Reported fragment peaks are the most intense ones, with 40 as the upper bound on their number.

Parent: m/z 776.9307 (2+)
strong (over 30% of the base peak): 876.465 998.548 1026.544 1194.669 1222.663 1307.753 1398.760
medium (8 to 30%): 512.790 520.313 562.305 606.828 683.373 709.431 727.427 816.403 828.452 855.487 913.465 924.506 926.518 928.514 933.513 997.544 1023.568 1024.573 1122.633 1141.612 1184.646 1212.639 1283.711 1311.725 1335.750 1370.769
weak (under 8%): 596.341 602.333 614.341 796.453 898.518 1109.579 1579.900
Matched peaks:
1026.544	b10
998.548	a10
1307.753	a13
1194.669	a12
1222.663	b12
1335.750	b13
913.465	b9
816.403	b8
683.373	y13-NH3²⁺
562.305	b11²⁺
Likeliest peptide: IGGATERMPIPVIQA
Certainty: 80%
Other contenders: none close

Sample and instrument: Organism: Mus musculus. Sample details: strain: CBB6F1; material: mandible (dentary); genotype: wild type; treatment: post-mortem at 21 °C; time: 24 h post-mortem. Proteins were proteolysed with trypsin. The peptides were measured on Q Exactive.